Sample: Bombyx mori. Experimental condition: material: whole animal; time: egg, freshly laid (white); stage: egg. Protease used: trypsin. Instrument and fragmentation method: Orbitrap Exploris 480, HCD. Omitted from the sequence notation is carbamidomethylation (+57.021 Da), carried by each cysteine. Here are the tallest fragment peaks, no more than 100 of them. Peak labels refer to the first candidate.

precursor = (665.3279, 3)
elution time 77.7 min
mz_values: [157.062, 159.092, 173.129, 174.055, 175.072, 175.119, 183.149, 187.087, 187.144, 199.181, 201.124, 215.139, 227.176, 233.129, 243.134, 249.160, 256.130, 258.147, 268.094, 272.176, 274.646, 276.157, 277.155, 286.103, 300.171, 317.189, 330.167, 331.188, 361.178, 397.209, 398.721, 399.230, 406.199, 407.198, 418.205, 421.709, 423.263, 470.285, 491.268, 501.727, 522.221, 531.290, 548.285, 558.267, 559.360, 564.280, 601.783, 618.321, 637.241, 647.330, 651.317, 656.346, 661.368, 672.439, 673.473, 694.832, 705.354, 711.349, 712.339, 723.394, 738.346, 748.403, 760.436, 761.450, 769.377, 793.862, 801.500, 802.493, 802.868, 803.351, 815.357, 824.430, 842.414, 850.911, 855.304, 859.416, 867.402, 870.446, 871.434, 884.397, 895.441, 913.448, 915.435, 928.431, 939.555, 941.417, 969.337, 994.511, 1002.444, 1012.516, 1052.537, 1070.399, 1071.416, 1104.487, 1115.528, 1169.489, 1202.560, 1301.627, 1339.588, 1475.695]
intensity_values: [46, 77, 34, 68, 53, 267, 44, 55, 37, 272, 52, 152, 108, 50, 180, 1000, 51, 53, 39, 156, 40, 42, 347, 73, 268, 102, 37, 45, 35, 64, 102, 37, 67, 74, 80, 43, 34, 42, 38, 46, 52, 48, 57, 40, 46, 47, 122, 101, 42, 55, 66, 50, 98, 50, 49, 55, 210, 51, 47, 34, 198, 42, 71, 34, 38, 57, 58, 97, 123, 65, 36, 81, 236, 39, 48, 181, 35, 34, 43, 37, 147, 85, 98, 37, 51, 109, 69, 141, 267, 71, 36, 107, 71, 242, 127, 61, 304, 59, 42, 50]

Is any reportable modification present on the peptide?
No modification to report.

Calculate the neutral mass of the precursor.
1992.962 Da, which is the difference m/z − 1.00728 multiplied by 3.

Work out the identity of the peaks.
internal-SS-H2O (157.062) | internal-SL-CO (173.129) | internal-SS (175.072) | y1 (175.119) | internal-IL-CO (199.181) | internal-SL (201.124) | internal-LE-CO (215.139) | internal-IL (227.176) | internal-LE (243.134) | a2 (249.160) | internal-SLG (258.147) | b2 (277.155) | internal-LES (330.167) | y4 (418.205) | y8 2+ (421.709) | y9 2+ (501.727) | y5 (531.290) | y10 2+ (558.267) | y11 2+ (601.783) | y6 (618.321) | y12 2+ (651.317) | y13 2+ (694.832) | y7 (705.354) | y14 2+ (738.346) | y15-H2O 2+ (793.862) | y15 2+ (802.868) | y8 (842.414) | y16 2+ (859.416) | y9 (1002.444) | y10 (1115.528) | y11 (1202.560) | y12 (1301.627) | y14 (1475.695)

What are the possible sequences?
YILESSVSLCHSSLGADR (99%)

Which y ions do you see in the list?
y1, y4, y5, y6, y7, y8, y9, y10, y11, y12, y13, y14, y15 and y16.

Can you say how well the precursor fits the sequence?
Theoretical m/z 665.3264; mass error +2.2 ppm.